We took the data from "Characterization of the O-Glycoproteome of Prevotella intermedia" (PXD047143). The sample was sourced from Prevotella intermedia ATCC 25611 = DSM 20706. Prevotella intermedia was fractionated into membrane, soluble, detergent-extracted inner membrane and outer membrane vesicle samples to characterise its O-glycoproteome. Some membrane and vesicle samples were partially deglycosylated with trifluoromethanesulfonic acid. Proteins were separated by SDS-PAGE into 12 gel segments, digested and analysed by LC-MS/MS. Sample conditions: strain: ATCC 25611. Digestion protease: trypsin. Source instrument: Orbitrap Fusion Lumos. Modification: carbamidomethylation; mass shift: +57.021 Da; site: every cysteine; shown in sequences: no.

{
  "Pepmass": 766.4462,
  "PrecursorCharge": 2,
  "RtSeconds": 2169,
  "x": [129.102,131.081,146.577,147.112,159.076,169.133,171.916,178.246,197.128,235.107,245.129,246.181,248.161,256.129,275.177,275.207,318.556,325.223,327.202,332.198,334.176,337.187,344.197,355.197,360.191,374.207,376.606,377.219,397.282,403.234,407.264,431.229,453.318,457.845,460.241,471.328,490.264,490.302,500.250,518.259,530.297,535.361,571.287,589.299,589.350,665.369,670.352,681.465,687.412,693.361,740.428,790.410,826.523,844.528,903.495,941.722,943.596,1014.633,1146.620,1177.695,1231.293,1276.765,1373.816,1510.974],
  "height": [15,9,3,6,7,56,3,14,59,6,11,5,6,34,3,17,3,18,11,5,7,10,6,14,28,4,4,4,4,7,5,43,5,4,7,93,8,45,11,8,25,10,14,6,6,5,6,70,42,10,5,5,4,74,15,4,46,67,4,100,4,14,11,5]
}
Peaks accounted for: 147.112 -> y1 +K; 275.207 -> y2 +K; 471.328 -> y4 +PV; 681.465 -> y6 +PI; 844.528 -> y7 +Y; 943.596 -> y8 +V; 1014.633 -> y9 +A; 1177.695 -> y10 +Y; 589.350 -> y10++; 1276.765 -> y11 +V; 1373.816 -> y12 +P; 687.412 -> y12++; 159.076 -> b2 +SA; 256.129 -> b3 +P; 355.197 -> b4 +V; 518.259 -> b5 +Y; 589.299 -> b6 +A; 129.102 -> y1-H2O; 453.318 -> y4-H2O; 337.187 -> b4-H2O; 500.250 -> b5-H2O; 571.287 -> b6-H2O; 670.352 -> b7-H2O; 131.081 -> a2; 327.202 -> a4; 490.264 -> a5; 169.133 -> int. PV-CO; 197.128 -> int. PV; 235.107 -> int. YA; 325.223 -> int. PVK; 334.176 -> int. VYA; 360.191 -> int. PVY; 374.207 -> int. YPI; 407.264 -> int. PIPV; 431.229 -> int. APVY; 530.297 -> int. PVYAV; 535.361 -> int. PIPVK; 693.361 -> int. PVYAVY
Sequence: SAPVYAVYPIPVKK
Estimated probability: 99%
Next best: none
Modifications: none | Elemental formula: C75H118N16O18 | Share of listed intensity explained: 84% | Cleavages seen: 10 of 13 | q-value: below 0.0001 | Observed mass: 1530.878 Da
Likely interfering peptide: GDLTGSVLAMKPDTK (2+), giving 248.161 -> y2; 460.241 -> y4; 790.410 -> y7; 903.495 -> y8; 1146.620 -> y11